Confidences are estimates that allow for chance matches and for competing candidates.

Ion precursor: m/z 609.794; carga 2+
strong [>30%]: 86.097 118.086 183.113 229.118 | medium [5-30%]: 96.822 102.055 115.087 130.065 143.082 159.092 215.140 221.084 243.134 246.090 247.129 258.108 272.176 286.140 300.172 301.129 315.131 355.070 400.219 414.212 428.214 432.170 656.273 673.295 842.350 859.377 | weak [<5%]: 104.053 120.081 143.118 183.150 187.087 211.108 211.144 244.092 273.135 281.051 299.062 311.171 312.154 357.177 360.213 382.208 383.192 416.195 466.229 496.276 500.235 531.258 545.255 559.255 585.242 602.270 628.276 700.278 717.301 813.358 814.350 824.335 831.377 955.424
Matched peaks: 118.086 (y1); 247.129 (y2); 360.213 (y3); 143.082 (b2); 258.108 (b3); 315.131 (b4); 428.214 (b5); 559.255 (b6); 673.295 (b7); 859.377 (b8); 229.118 (y2-H2O); 656.273 (b7-NH3); 842.350 (b8-NH3); 115.087 (a2); 400.219 (a5); 531.258 (a6); 831.377 (a8); 215.140 (LE-CO internal); 243.134 (LE internal); 244.092 (ADG internal); 246.090 (MN internal); 272.176 (WL-CO internal); 273.135 (NW-CO internal); 286.140 (DGI internal); 300.172 (WL internal); 301.129 (NW internal); 357.177 (ADGI internal); 414.212 (NWL internal); 416.195 (GIMN internal); 432.170 (MNW internal); 545.255 (IMNW internal); 86.097 (immonium L/I); 102.055 (immonium E); 104.053 (immonium M); 159.092 (immonium W)
Matches:
#1 AADGIMNWLEV, 99%
Modifications: none; Calculated monoisotopic mass: 1217.5751 Da; Matched intensity: 77%; Bonds covered: 9 of 10; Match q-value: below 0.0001; Order not fixed by the main ion series: none

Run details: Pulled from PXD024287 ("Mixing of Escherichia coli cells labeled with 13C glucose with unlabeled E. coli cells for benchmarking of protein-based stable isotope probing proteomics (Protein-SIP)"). The sample was prepared from Escherichia coli. Benchmark for protein-based stable isotope probing (Protein-SIP) algorithms. Escherichia coli was grown to near-complete labeling on M9 glucose in which 1% or 10% of the glucose was single-carbon (13C2) or fully labeled (13C1-6) 13C glucose, in triplicate cultures. Labeled cells were then mixed with unlabeled cells at fixed ratios (50% to 99% unlabeled) to test quantification of partial labeling. Sample details: strain: K-12; material: cell pellet; medium: M9 minimal medium with glucose. enzyme=trypsin. MS/MS on Q Exactive Plus, fragmentation by HCD.